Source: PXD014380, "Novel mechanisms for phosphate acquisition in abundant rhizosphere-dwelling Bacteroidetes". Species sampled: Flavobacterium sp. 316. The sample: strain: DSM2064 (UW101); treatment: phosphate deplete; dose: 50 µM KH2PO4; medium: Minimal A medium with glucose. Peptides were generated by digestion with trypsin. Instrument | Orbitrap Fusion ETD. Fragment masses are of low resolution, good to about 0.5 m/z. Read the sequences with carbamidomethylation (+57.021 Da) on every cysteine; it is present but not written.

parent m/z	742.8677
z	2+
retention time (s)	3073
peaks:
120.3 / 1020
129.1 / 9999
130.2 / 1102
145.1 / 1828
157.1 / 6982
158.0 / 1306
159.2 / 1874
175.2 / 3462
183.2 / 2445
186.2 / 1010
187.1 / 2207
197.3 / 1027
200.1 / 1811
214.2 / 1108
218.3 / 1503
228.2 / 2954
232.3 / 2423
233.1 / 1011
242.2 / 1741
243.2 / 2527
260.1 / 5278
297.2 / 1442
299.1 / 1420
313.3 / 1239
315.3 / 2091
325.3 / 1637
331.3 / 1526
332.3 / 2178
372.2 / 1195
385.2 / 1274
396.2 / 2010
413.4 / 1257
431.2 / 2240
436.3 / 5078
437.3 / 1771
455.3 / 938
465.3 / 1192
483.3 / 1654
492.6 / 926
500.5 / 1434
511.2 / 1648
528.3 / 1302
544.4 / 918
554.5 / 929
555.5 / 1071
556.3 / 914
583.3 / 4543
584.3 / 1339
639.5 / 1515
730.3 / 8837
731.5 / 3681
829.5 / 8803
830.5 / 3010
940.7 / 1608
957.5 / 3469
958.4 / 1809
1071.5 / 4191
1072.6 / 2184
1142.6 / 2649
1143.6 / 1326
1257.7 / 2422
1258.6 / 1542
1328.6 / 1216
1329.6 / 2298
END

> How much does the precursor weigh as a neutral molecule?
(m/z − 1.00728) × 2 = 1483.721 Da.

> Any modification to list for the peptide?
The answer is no.

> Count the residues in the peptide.
It has 14 residues.

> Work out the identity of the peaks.
175.2  y1
232.3  y2
436.3  y4
583.3  y5
730.3  y6
829.5  y7
957.5  y8
1071.5  y9
242.2  b3
528.3  b6
157.1  y1-H2O
396.2  b5-H2O
511.2  b6-NH3
214.2  a3 or y2-H2O
437.3  y4 isotope
584.3  y5 isotope
731.5  y6 isotope
830.5  y7 isotope
958.4  y8 isotope
1072.6  y9 isotope

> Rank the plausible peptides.
GLADGNQVFFGFGR
Probability: 0.98

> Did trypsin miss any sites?
No, none.

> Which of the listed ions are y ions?
y1, y2, y4, y5, y6, y7, y8 and y9.

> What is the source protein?
TonB-dependent receptor (BWK62_03085, A0A246GDA2, Flavobacterium columnare), residues 907 to 920.

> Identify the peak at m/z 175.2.
Assignment for m/z 175.2: y1, i.e. the last residue (R), charge 1+.